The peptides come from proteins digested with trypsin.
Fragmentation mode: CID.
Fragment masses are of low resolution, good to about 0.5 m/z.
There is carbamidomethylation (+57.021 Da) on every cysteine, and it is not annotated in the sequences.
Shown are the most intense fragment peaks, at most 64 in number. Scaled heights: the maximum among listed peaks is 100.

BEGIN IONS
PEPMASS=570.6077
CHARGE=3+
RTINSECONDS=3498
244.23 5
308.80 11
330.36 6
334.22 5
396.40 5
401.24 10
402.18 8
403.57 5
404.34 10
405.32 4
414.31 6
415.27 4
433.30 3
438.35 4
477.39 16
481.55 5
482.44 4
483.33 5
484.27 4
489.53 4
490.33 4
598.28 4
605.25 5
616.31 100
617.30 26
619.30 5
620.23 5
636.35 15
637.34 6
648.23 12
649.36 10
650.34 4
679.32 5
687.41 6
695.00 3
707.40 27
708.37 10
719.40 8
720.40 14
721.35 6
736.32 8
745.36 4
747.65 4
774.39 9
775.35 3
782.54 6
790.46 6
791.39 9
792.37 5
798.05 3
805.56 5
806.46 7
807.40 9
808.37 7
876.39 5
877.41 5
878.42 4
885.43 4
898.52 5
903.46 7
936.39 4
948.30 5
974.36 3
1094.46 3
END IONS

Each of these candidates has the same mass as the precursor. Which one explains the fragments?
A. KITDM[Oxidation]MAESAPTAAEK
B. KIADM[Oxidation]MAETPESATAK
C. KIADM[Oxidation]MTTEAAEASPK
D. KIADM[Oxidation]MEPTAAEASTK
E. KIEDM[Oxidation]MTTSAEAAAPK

Answer: A
How many b and y ions does each candidate match? 14 for A, 4 for B, 8 for C, 3 for D and 5 for E.

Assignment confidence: 0.85
Next best: KITDMM[Oxidation]AESAPTAAEK (0.10)
Annotation under the best match: 308.80 is y6++ | 401.24 is y4-NH3+ | 404.34 is b7++ | 598.28 is y6-H2O+ | 605.25 is b5+ | 616.31 is y6+ | 617.30 is y6+ isotope | 687.41 is y7+ | 736.32 is b6+ | 774.39 is y8+ | 775.35 is y8+ isotope | 791.39 is y15++ | 807.40 is b7+ | 885.43 is y9-H2O+ | 903.46 is y9+ | 936.39 is b8+ | 1094.46 is b10+